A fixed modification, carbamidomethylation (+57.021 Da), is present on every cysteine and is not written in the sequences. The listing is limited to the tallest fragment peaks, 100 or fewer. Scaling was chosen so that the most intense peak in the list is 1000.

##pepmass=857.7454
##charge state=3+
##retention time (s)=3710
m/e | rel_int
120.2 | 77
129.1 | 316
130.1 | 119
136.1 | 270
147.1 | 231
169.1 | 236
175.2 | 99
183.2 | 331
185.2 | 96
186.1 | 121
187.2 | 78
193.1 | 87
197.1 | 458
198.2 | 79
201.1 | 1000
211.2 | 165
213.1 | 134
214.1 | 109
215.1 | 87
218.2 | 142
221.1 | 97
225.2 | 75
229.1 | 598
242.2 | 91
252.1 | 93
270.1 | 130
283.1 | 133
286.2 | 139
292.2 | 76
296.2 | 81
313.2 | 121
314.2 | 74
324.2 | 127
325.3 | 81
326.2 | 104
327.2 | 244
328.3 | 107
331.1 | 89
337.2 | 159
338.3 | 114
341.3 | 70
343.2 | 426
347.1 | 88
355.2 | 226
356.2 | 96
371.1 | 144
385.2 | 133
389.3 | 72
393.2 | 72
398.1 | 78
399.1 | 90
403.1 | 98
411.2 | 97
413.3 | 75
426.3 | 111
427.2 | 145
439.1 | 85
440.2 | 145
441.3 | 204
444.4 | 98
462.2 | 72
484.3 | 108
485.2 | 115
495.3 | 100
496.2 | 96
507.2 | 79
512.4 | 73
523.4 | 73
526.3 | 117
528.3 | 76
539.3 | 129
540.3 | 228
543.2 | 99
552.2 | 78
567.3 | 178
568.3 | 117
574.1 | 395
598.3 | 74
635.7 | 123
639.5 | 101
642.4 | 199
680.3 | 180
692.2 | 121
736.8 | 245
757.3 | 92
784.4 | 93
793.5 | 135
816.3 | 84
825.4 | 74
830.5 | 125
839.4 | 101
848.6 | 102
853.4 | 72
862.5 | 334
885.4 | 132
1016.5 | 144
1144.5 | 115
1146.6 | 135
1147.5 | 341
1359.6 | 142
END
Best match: EVIDGYGNPATFYQMQDNGKPVK, probability 0.90
Elemental formula: C114H171N29O37S
Monoisotopic mass: 2570.2111 Da
Error: +1.3 ppm
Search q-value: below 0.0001
Order taken from the database: E1-V2, I3-N8, A10-Y13, Q14-M15, G19-K20, P21-V22
Peak assignments:
120.2,imm(F)
129.1,y1-H2O
136.1,imm(Y)
147.1,y1
201.1,a2
229.1,b2
324.2,b3-H2O
326.2,y3-NH3
343.2,y3
528.3,y5
543.2,y14+++
642.4,y6
757.3,y7
853.4,y15-H2O++
862.5,y15++
885.4,y8
1016.5,y9 or b10
1144.5,y10

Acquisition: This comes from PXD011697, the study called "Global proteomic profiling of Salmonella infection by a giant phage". The sample originates from Salmonella phage SPN3US. Digestion was done with trypsin. The mass spectrometer used for acquisition was Orbitrap Fusion Lumos. Fragment m/z values are accurate only to about 0.5.